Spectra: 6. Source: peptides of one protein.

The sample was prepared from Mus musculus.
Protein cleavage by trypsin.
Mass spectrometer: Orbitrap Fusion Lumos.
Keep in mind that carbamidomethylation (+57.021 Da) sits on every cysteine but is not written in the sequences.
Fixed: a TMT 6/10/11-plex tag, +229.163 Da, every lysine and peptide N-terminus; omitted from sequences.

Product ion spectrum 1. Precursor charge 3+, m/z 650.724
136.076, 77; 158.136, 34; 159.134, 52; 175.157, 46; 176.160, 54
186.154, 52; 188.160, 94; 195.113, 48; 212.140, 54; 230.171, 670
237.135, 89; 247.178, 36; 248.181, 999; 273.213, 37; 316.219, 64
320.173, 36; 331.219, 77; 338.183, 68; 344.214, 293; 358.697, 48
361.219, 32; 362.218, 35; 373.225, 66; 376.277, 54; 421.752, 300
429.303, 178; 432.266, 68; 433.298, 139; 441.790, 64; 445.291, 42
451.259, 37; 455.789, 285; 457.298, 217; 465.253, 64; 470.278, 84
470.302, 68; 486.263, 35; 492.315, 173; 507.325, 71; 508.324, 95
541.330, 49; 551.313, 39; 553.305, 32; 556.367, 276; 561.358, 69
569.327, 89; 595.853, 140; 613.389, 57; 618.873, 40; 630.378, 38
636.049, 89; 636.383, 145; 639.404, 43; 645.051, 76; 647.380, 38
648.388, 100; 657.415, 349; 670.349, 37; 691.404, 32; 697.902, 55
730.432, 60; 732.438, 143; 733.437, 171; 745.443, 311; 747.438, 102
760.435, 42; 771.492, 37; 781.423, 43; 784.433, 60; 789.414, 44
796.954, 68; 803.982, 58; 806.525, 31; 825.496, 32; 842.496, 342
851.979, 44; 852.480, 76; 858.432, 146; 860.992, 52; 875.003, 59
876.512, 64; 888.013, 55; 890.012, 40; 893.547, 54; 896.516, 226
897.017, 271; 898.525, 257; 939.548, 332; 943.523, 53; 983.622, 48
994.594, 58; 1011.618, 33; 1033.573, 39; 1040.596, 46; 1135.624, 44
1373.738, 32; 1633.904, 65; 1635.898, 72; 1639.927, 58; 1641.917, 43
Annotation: 376.277 -> y(1) +K; 433.298 -> y(2) +G; 561.358 -> y(3) +Q; 648.388 -> y(4) +S; 745.443 -> y(5) +P; 373.225 -> y(5)^2; 842.496 -> y(6) +P; 421.752 -> y(6)^2; 939.548 -> y(7) +P; 470.278 -> y(7)^2; 1040.596 -> y(8) +T; 647.380 -> y(10)^2 +PR; 697.902 -> y(11)^2 +T; 747.438 -> y(12)^2 +V; 803.982 -> y(13)^2 +I; 344.214 -> b(1) +N; 457.298 -> b(2) +I; 556.367 -> b(3) +V; 657.415 -> b(4) +T; 455.789 -> b(6)^2 +PR; 1011.618 -> b(7) +T; 630.378 -> y(4)-18; 639.404 -> b(4)-18; 893.547 -> b(6)-17; 994.594 -> b(7)-17; 316.219 -> a(1); 429.303 -> a(2); 983.622 -> a(7); 645.051 -> parent-17^3; 230.171 -> tag ion
Proposed sequence: NIVTPRTPPPSQGK (0.99)

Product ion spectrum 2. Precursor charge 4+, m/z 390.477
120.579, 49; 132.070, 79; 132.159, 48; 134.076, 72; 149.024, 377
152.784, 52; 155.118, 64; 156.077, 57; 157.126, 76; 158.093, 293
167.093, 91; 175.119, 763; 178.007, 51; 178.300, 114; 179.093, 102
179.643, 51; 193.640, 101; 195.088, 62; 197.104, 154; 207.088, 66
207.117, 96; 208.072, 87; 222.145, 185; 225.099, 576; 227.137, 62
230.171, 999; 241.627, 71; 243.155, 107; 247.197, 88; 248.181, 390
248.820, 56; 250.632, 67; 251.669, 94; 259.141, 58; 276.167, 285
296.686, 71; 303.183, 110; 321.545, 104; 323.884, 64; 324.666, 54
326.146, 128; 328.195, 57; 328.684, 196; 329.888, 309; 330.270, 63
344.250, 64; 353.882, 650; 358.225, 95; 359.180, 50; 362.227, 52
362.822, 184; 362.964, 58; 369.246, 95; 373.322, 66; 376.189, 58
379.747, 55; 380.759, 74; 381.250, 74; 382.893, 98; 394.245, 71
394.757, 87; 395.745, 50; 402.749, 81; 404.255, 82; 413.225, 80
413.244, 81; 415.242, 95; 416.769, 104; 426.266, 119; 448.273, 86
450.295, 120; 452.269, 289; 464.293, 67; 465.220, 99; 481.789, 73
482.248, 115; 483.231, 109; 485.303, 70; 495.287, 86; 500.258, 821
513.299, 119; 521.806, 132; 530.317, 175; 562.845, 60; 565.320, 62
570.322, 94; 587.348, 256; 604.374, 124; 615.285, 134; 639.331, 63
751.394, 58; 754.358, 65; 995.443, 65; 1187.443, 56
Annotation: 175.119 -> y(1) +R; 276.167 -> y(2) +T; 413.225 -> y(3) +H; 207.117 -> y(3)^2; 500.258 -> y(4) +S; 250.632 -> y(4)^2; 615.285 -> y(5) +D; 193.640 -> b(1)^2 +R; 587.348 -> b(4) +GSG; 353.882 -> b(6)^3 +KD; 382.893 -> b(7)^3 +S; 158.093 -> y(1)-17; 259.141 -> y(2)-17; 482.248 -> y(4)-18; 483.231 -> y(4)-17; 241.627 -> y(4)-18^2; 426.266 -> b(2)-17; 513.299 -> b(3)-17; 570.322 -> b(4)-17; 464.293 -> b(5)-17^2; 521.806 -> b(6)-17^2; 565.320 -> b(7)-17^2; 326.146 -> int. SHT; 530.317 -> int. GKD; 230.171 -> tag ion
Proposed sequence: RGSGKDSHTR (0.99)

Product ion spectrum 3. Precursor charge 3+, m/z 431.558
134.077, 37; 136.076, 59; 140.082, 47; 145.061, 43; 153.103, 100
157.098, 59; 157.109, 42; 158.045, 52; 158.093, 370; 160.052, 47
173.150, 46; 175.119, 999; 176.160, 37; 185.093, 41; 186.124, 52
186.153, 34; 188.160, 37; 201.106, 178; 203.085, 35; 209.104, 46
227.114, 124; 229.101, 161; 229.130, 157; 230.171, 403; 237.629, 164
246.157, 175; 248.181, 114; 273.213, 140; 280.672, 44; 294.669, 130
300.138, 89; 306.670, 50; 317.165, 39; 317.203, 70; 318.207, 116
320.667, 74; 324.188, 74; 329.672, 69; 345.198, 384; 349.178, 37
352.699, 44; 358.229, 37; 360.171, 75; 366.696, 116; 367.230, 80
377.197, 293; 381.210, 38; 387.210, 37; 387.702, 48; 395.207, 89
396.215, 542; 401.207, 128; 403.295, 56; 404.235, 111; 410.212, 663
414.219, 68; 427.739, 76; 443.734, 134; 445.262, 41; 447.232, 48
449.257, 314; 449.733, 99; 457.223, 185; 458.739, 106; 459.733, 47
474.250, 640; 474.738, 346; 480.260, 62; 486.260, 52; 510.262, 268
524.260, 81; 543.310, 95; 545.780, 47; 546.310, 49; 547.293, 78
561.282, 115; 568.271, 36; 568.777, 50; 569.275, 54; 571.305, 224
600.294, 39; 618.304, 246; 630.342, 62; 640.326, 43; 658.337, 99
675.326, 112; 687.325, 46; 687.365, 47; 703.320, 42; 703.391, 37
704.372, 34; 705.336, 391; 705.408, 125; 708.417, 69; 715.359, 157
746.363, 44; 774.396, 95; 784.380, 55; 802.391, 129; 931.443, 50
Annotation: 175.119 -> y(1) +R; 246.157 -> y(2) +A; 377.197 -> y(3) +M; 474.250 -> y(4) +P; 237.629 -> y(4)^2; 561.282 -> y(5) +S; 618.304 -> y(6) +G; 705.336 -> y(7) +S; 474.738 -> y(9)^2 +SR; 345.198 -> b(1) +D; 294.669 -> b(3)^2 +SR; 366.696 -> b(5)^2 +SG; 410.212 -> b(6)^2 +S; 458.739 -> b(7)^2 +P; 524.260 -> b(8)^2 +M; 157.109 -> y(1)-18; 158.093 -> y(1)-17; 229.130 -> y(2)-17; 360.171 -> y(3)-17; 457.223 -> y(4)-17; 600.294 -> y(6)-18; 687.325 -> y(7)-18; 931.443 -> y(9)-17; 414.219 -> b(2)-18; 571.305 -> b(3)-17; 658.337 -> b(4)-17; 329.672 -> b(4)-17^2; 715.359 -> b(5)-17; 802.391 -> b(6)-17; 401.207 -> b(6)-18^2; 449.733 -> b(7)-18^2; 317.203 -> a(1); 404.235 -> a(2); 145.061 -> int. SG; 157.098 -> int. SP-28; 185.093 -> int. SP; 201.106 -> int. PM-28; 203.085 -> int. MA; 229.101 -> int. PM; 300.138 -> int. PMA; 230.171 -> tag ion
Proposed sequence: DSRSGSPMAR (0.99)

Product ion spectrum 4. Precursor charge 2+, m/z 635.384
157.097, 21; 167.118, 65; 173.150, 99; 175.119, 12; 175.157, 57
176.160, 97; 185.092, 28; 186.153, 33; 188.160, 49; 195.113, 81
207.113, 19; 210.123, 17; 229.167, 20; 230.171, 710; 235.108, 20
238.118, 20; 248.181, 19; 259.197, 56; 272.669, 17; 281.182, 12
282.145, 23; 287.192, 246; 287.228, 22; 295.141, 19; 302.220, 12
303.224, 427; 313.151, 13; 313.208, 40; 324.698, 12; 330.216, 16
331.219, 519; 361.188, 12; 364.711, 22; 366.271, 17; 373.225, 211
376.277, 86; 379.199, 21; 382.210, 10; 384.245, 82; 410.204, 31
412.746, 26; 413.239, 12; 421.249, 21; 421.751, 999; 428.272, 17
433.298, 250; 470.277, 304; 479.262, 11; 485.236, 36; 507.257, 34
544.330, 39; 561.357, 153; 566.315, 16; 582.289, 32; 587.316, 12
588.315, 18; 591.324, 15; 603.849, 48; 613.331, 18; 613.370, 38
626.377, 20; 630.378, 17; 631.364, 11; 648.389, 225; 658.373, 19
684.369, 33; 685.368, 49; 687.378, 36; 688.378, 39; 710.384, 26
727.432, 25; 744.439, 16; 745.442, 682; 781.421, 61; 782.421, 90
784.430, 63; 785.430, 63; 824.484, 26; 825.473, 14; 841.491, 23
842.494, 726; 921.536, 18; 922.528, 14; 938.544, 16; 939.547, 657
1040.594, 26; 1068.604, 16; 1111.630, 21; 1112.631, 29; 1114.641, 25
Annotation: 376.277 -> y(1) +K; 433.298 -> y(2) +G; 561.357 -> y(3) +Q; 648.389 -> y(4) +S; 324.698 -> y(4)^2; 745.442 -> y(5) +P; 373.225 -> y(5)^2; 842.494 -> y(6) +P; 421.751 -> y(6)^2; 939.547 -> y(7) +P; 470.277 -> y(7)^2; 331.219 -> b(1) +T; 428.272 -> b(2) +P; 544.330 -> y(3)-17; 630.378 -> y(4)-18; 631.364 -> y(4)-17; 727.432 -> y(5)-18; 364.711 -> y(5)-17^2; 824.484 -> y(6)-18; 825.473 -> y(6)-17; 412.746 -> y(6)-18^2; 413.239 -> y(6)-17^2; 921.536 -> y(7)-18; 922.528 -> y(7)-17; 303.224 -> a(1); 626.377 -> parent-18^2; 157.097 -> int. PS-28; 167.118 -> int. PP-28; 185.092 -> int. PS; 195.113 -> int. PP; 282.145 -> int. PPS; 295.141 -> int. PSQ-18; 313.151 -> int. PSQ; 379.199 -> int. PPPS; 410.204 -> int. PPSQ; 507.257 -> int. PPPSQ; 230.171 -> tag ion
Proposed sequence: TPPPSQGK (0.99)

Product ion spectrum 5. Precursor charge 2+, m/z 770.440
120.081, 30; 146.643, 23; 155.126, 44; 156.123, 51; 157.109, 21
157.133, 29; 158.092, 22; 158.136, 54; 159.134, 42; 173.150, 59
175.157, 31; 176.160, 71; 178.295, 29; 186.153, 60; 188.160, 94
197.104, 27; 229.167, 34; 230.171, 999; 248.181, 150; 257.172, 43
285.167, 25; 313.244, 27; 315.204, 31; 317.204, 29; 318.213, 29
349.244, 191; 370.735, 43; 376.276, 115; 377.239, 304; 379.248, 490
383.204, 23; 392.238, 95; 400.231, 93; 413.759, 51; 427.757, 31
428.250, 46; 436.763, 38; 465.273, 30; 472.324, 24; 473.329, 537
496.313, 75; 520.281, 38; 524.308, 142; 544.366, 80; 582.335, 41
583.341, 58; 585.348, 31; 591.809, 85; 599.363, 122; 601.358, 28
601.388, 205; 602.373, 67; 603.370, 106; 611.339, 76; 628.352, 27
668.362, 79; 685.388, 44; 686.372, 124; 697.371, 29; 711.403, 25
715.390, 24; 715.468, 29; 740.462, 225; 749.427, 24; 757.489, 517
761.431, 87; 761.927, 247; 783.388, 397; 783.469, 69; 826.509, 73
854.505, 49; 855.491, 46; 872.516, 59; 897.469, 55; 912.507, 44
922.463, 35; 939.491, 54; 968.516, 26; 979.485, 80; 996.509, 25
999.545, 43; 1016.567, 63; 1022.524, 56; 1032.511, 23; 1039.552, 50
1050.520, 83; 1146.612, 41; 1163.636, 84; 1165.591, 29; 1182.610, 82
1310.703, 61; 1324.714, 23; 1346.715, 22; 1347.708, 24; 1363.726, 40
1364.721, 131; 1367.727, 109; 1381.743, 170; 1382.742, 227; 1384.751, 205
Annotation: 376.276 -> y(1) +K; 473.329 -> y(2) +P; 544.366 -> y(3) +A; 601.388 -> y(4) +G; 757.489 -> y(5) +R; 379.248 -> y(5)^2; 872.516 -> y(6) +D; 436.763 -> y(6)^2; 465.273 -> y(7)^2 +G; 1016.567 -> y(8) +S; 1163.636 -> y(9) +F; 377.239 -> b(1) +F; 524.308 -> b(2) +F; 611.339 -> b(3) +S; 668.362 -> b(4) +G; 783.388 -> b(5) +D; 939.491 -> b(6) +R; 996.509 -> b(7) +G; 740.462 -> y(5)-17; 370.735 -> y(5)-17^2; 854.505 -> y(6)-18; 855.491 -> y(6)-17; 427.757 -> y(6)-18^2; 428.250 -> y(6)-17^2; 912.507 -> y(7)-17; 999.545 -> y(8)-17; 1146.612 -> y(9)-17; 922.463 -> b(6)-17; 979.485 -> b(7)-17; 1050.520 -> b(8)-17; 349.244 -> a(1); 496.313 -> a(2); 583.341 -> a(3); 968.516 -> a(7); 761.431 -> parent-18^2; 761.927 -> parent-17^2; 285.167 -> int. RGA; 120.081 -> Imm-F; 230.171 -> tag ion
Proposed sequence: FFSGDRGAPK (0.99)

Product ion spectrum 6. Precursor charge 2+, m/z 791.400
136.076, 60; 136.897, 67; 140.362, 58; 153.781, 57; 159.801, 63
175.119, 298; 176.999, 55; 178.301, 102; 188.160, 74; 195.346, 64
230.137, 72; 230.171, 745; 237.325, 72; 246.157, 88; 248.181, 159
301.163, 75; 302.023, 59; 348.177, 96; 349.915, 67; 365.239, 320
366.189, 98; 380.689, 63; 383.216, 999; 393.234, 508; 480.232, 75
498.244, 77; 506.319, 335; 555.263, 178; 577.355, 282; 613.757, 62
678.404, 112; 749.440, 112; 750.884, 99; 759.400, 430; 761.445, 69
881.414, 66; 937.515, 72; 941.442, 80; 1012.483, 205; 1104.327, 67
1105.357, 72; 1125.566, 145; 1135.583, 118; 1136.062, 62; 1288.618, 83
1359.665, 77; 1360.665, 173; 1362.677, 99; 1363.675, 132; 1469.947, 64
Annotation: 175.119 -> y(1) +R; 246.157 -> y(2) +A; 383.216 -> y(3) +H; 498.244 -> y(4) +D; 393.234 -> b(1) +Y; 506.319 -> b(2) +L; 577.355 -> b(3) +A; 678.404 -> b(4) +T; 749.440 -> b(5) +A; 937.515 -> b(7) +ST; 366.189 -> y(3)-17; 480.232 -> y(4)-18; 941.442 -> y(9)-64; 1012.483 -> y(10)-64; 1125.566 -> y(11)-64; 1135.583 -> b(9)-64; 365.239 -> a(1); 759.400 -> parent-64^2; 136.076 -> Imm-Y; 230.171 -> tag ion
Proposed sequence: YLATASTM(ox)DHAR (0.99)

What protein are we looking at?
Myelin basic protein (Mbp, P04370).

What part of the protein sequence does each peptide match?
YLATASTMDHAR (146-157), FFSGDRGAPK (176-185), RGSGKDSHTR (186-195), NIVTPRTPPPSQGK (223-236), TPPPSQGK (229-236), DSRSGSPMAR (240-249).

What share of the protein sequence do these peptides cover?
22%, that is 56 of 250 residues.